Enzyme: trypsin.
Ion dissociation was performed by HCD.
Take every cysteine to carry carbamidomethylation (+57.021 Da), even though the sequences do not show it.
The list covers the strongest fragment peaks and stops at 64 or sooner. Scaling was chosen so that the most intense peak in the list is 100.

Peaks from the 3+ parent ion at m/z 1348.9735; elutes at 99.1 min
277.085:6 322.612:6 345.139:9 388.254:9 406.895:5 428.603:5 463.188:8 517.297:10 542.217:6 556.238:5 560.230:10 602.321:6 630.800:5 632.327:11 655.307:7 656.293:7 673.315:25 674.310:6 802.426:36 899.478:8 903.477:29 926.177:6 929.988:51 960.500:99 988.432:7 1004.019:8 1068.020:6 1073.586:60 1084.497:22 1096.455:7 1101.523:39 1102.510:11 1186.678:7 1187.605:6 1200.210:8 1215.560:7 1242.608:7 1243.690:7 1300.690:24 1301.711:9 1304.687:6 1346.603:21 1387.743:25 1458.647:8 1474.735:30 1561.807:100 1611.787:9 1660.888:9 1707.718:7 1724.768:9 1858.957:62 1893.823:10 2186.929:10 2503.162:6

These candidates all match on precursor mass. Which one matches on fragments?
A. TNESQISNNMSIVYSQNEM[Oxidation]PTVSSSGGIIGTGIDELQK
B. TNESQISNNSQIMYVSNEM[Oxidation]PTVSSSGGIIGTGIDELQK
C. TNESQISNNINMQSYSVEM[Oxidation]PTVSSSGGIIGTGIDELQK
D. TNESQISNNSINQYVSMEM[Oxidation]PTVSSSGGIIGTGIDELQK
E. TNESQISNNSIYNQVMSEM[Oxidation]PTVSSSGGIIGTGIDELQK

Answer C: TNESQISNNINMQSYSVEM[Oxidation]PTVSSSGGIIGTGIDELQK. The matched b and y ions number 21 for A, 21 for B, 26 for C, 21 for D and 21 for E.

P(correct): 98%
Interpreted peaks: 1561.807 -> y16 | 960.500 -> y9 | 1858.957 -> y19 | 1073.586 -> y10 | 929.988 -> y19++ | 1101.523 -> b10 | 802.426 -> y7 | 903.477 -> y8 | 1387.743 -> y14 | 673.315 -> b6 | 1300.690 -> y13 | 1084.497 -> b10-NH3 | 1346.603 -> b12 | 632.327 -> y5 | 1893.823 -> b17-NH3 | 560.230 -> b5 | 517.297 -> y4 | 2186.929 -> b19 | 1724.768 -> b15 | 345.139 -> b3 | 388.254 -> y3 | 1660.888 -> y17 | 463.188 -> SVEM[Oxidation] internal | 1243.690 -> y12 | 1186.678 -> y11 | 1707.718 -> b15-NH3 | 656.293 -> b6-NH3 | 1242.608 -> y24++ | 655.307 -> b6-H2O | 988.432 -> b9 | 1215.560 -> b11 | 542.217 -> b5-H2O | 277.085 -> EM[Oxidation] internal | 1068.020 -> y21++